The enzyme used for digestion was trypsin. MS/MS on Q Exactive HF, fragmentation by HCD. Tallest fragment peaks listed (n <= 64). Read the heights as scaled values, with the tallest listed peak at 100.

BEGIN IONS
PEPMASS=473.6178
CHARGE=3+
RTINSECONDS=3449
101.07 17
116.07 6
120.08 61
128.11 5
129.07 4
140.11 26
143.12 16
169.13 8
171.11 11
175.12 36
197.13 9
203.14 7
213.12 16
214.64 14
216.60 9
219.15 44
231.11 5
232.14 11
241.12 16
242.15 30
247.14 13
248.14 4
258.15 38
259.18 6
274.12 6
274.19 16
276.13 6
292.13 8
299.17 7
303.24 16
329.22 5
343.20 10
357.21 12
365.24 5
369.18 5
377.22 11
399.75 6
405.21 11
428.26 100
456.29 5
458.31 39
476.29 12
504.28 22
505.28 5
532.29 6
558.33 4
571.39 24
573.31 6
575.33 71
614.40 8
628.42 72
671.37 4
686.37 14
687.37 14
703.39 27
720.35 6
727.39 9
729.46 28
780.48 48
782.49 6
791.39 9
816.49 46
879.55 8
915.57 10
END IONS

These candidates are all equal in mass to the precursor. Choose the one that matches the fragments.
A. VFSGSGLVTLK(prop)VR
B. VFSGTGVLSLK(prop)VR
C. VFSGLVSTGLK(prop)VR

Result: C, VFSGLVSTGLK(prop)VR. Compare the matched b and y ions: 5 for A, 5 for B and 11 for C.

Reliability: fairly confident
Identified fragments: 120.08 is imm. F | 175.12 is y1 | 219.15 is a2 | 247.14 is b2 | 258.15 is internal SGL | 274.12 is internal FSG-H2O | 274.19 is y2 | 292.13 is internal FSG | 357.21 is internal SGLV | 365.24 is y6++ | 399.75 is y7-H2O++ | 405.21 is internal FSGL | 458.31 is y3 | 476.29 is a5 | 504.28 is b5 | 571.39 is y4 | 628.42 is y5 | 729.46 is y6 | 816.49 is y7 | 915.57 is y8